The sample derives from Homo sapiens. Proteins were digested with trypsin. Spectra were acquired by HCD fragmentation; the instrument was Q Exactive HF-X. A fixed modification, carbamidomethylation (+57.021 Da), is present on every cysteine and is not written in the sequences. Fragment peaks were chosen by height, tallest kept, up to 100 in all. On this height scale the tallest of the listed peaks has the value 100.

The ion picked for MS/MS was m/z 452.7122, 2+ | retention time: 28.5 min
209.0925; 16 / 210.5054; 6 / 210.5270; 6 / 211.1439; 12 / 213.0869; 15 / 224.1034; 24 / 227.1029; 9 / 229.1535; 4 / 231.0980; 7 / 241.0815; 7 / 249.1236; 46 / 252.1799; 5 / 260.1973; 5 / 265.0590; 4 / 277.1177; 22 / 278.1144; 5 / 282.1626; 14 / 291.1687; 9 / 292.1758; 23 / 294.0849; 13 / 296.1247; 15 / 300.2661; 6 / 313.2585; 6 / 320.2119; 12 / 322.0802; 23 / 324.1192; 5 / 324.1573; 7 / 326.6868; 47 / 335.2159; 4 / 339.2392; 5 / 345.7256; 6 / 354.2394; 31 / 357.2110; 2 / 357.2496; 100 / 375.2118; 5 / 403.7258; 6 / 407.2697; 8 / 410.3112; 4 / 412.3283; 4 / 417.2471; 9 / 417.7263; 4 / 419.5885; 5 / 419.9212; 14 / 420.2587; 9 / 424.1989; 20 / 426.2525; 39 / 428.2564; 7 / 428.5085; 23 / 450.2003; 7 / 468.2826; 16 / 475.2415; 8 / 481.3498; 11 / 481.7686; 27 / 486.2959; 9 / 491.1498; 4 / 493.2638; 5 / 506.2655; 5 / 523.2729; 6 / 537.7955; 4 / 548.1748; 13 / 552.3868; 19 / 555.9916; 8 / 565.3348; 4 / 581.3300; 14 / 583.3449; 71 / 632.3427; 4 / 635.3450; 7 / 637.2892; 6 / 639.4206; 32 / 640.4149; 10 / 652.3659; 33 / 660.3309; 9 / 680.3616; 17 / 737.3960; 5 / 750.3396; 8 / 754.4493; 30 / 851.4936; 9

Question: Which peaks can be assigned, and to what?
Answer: internal-PE-H2O at 209.0925, internal-PL at 211.1439, b3-H3PO4+ at 224.1034, internal-PE at 227.1029, y2+ at 260.1973, internal-PS[Phospho] at 265.0590, y5++ at 292.1758, a3+ at 294.0849, b3+ at 322.0802, internal-PEP at 324.1573, y6-H3PO4++ at 326.6868, y3-H2O+ at 339.2392, y3+ at 357.2496, y7-H3PO4++ at 375.2118, prec-H3PO4++ at 403.7258, y7++ at 424.1989, b5-H3PO4+ at 450.2003, y4-H2O+ at 468.2826, y4+ at 486.2959, internal-PS[Phospho]PE at 491.1498, b5+ at 548.1748, y5-H2O+ at 565.3348, y5+ at 583.3449, y6-H3PO4+ at 652.3659, b7-H3PO4+ at 660.3309, y6+ at 750.3396

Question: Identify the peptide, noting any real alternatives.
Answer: GPS[Phospho]PEPLK - 99%

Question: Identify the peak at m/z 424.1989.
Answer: Assignment for m/z 424.1989: y7++, i.e. the last 7 residues (PSPEPLK), charge 2+.

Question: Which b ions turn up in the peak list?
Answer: b3 and b5.

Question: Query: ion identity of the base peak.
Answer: The peak at m/z 357.2496 belongs to y3+, i.e. the last 3 residues (PLK), charge 1+.

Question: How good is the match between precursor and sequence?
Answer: The deviation from the calculated m/z of 452.7124 is -0.5 ppm.